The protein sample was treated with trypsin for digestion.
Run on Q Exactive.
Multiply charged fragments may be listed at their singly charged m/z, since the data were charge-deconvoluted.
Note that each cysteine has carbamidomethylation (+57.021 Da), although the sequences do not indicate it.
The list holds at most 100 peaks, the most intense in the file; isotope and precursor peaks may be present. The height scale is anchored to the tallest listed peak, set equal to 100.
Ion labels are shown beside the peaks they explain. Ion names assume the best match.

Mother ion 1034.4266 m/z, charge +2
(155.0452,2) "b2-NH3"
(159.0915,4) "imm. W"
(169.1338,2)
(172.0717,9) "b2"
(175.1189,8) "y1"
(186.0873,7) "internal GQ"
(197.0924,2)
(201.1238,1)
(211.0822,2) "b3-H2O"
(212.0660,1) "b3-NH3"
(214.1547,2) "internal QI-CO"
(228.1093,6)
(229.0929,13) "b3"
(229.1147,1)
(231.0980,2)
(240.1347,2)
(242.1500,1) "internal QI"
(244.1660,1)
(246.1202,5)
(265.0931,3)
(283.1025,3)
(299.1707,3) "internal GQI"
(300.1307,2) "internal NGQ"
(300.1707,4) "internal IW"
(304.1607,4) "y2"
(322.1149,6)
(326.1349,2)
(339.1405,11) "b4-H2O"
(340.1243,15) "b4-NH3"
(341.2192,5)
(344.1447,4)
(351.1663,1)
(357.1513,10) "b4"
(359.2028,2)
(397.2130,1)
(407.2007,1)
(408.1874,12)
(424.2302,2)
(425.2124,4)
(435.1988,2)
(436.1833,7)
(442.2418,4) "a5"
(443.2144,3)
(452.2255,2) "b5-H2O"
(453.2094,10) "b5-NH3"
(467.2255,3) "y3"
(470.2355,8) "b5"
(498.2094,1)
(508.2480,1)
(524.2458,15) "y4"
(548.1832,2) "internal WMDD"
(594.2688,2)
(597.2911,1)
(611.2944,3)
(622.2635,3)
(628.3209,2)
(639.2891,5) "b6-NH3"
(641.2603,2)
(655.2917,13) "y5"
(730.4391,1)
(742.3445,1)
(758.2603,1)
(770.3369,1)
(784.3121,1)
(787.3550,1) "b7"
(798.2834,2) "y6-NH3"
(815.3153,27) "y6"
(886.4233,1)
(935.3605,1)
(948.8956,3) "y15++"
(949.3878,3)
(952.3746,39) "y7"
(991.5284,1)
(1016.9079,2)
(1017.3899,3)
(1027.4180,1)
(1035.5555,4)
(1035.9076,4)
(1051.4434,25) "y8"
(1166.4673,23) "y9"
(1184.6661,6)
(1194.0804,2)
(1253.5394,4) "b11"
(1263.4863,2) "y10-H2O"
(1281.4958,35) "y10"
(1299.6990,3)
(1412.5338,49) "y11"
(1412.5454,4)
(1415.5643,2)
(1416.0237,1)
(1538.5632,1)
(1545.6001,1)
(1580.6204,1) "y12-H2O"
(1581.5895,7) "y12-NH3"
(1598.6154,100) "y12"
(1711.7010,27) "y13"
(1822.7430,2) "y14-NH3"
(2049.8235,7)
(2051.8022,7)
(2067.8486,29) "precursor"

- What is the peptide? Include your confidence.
    GNGQIWMDDVHCMGYER 99%

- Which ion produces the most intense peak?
  Ion: y12. m/z: 1598.6154. Corresponds to the last 12 residues (WMDDVHCMGYER), charge 1+.